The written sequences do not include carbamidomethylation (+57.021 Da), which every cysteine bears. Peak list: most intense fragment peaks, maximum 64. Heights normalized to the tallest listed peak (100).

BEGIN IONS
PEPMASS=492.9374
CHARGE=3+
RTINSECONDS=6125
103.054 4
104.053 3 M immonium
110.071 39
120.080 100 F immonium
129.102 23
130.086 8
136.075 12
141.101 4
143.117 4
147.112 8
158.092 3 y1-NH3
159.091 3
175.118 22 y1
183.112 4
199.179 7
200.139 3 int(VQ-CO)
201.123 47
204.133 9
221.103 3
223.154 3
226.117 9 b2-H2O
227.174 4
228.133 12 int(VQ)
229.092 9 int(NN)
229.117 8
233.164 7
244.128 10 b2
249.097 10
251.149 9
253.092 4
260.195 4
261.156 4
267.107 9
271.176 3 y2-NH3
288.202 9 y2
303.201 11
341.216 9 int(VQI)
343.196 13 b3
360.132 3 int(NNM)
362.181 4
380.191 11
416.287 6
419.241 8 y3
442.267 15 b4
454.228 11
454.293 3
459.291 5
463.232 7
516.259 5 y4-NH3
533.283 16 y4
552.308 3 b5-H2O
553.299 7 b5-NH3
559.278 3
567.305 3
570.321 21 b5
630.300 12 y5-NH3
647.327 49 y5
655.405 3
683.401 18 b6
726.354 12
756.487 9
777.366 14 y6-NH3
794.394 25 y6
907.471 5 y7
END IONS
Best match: KDVVQIFNNMLR 99%
Molecular formula: C65H109N19O18S
Precursor error: -1.0 ppm
Intensity explained: 55%
Observed mass: 1475.790 Da
Residues the ladder does not order: K1-D2

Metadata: Sample origin: Mytilus edulis. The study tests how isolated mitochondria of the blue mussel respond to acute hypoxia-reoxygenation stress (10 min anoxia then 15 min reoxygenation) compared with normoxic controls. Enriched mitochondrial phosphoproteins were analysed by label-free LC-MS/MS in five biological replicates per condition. Recorded for this sample: material: digestive gland mitochondria; extract: phosphoprotein enrichment; treatment: hypoxia-reoxygenation (10 min anoxia, 15 min reoxygenation). Cleavage enzyme: trypsin. Mass spectrometer used: Q Exactive.